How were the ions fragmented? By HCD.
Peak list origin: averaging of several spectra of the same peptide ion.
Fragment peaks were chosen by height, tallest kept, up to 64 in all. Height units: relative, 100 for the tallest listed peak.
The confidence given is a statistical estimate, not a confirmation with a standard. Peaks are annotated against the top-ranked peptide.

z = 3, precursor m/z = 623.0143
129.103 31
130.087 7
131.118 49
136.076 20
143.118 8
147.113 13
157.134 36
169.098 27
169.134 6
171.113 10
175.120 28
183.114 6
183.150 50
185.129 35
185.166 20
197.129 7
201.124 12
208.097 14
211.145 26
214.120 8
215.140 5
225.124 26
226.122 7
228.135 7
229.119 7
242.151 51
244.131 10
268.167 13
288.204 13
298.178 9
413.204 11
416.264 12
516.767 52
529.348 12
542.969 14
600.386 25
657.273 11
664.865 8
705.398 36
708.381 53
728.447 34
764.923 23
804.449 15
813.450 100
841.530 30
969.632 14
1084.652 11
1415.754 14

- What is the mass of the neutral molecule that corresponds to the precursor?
  (m/z − 1.00728) × 3 = 1866.021 Da.

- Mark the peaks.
  157.134 (internal-AL-CO), 175.120 (y1), 183.114 (internal-LS-H2O), 183.150 (internal-PL-CO), 185.129 (internal-AL), 201.124 (internal-LS), 211.145 (internal-PL), 225.124 (b2-NH3), 226.122 (internal-QP), 242.151 (b2), 244.131 (internal-DK), 288.204 (y2), 298.178 (internal-PLS), 413.204 (internal-PLSD), 416.264 (y3), 529.348 (y4), 600.386 (y5), 657.273 (internal-PLSDED), 664.865 (y11++), 708.381 (y12++), 728.447 (y6), 764.923 (y13++), 804.449 (y14-H2O++), 813.450 (y14++), 841.530 (y7), 969.632 (y8), 1084.652 (y9), 1415.754 (y12)

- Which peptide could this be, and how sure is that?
  LQPLSDEDKLQALQLR, 99%

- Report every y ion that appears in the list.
  y1, y2, y3, y4, y5, y6, y7, y8, y9, y11, y12, y13 and y14.

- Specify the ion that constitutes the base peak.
  The m/z 813.450 peak is y14++, meaning the last 14 residues (PLSDEDKLQALQLR), charge 2+.

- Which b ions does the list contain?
  b2.